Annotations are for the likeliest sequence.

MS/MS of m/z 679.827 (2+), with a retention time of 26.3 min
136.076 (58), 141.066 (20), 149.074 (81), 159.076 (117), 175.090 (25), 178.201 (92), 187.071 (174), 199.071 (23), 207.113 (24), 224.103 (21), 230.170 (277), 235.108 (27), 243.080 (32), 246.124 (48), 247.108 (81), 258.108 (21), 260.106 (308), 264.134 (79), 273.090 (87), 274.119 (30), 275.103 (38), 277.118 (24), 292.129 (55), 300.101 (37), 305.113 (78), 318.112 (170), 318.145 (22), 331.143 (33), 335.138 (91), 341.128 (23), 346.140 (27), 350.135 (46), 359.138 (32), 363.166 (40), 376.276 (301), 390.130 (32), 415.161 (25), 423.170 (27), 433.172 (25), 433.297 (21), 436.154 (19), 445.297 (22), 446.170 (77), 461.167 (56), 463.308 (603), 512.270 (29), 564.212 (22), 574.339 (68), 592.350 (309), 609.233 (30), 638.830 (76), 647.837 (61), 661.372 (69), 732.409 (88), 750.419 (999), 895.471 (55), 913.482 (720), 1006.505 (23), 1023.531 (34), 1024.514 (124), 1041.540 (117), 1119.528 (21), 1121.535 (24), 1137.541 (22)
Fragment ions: y1 (376.276), y2 (463.308), y3 (592.350), y5 (750.419), y6 (913.482), y7 (1041.540), b2 (187.071), b3 (318.112), b4 (446.170), b5 (609.233), y2-H2O (445.297), y3-H2O (574.339), y4-H2O (661.372), y5-H2O (732.409), y6-H2O (895.471), y7-H2O (1023.531), y7-NH3 (1024.514), y7-H2O^2 (512.270), b3-H2O (300.101), a2 (159.076), YA-CO internal (207.113), YA internal (235.108), MQ internal (260.106), QY-CO internal (264.134), QY internal (292.129), AMQ internal (331.143), QYA internal (363.166), MQY internal (423.170), Y immonium (136.076), tag ion (230.170)
Match: DAMQYASESK(tmt)
ID confidence: 0.99
Cleavages seen: 7 of 9
Measured neutral mass: 1357.639 Da
Residues the ladder does not order: D1-A2, A6-S7

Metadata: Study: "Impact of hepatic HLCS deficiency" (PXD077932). The analysed material came from Mus musculus. Digestion of the proteins employed trypsin. Acquisition details: instrument Orbitrap Fusion Lumos, fragmentation HCD.